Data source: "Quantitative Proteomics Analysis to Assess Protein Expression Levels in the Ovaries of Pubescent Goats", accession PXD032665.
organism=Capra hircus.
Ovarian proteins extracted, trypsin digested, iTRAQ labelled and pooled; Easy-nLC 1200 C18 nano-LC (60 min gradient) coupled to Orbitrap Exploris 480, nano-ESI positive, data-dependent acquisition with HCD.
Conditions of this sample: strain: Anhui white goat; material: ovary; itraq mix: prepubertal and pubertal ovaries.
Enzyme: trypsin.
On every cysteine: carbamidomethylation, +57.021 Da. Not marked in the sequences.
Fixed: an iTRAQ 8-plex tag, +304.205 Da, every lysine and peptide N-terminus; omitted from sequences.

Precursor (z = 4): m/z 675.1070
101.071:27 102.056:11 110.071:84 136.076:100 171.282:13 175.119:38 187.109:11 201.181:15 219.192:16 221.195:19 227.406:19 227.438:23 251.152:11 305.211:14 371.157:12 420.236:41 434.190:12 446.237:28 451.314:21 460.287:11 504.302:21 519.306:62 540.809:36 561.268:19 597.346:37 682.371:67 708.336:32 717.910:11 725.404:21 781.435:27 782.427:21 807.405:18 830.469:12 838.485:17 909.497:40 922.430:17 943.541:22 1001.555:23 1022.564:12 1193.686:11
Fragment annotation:
y1 +R	175.119
y4 +AAE	446.237
y5 +D	561.268
y6 +F	708.336
y7 +V	807.405
y8 +D	922.430
b2 +QA	504.302
b5 +PQT	830.469
b6 +I	943.541
b7^2 +H	540.809
b8 +L	1193.686
b8^2	597.346
b11^2 +PSG	717.910
b12^2 +E	782.427
int. PSGE	371.157
immonium Q	101.071
immonium E	102.056
immonium H	110.071
whole tag	305.211
Sequence: QAPQTIHLPSGEVLDVFDAAER
ID confidence: firm, 99%
Elemental formula: C112[13C]7H189N32[15N]O38
Calculated monoisotopic mass: 2696.4076 Da
Precursor error: -3.2 ppm
Intensity explained: 45%
Bonds covered: 13 of 21
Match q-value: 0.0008
Measured neutral mass: 2696.399 Da
Residues whose order the peaks leave open: Q1-A2, P3-T5, P9-G11, V13-L14, A19-E21
Likely interfering peptide: DVYVQLYLQHLTAR, charge 3, m/z 675.04; its peaks: y4 460.287, b2 519.306, b3 682.371, y6 725.404, b5 909.497, y8 1001.555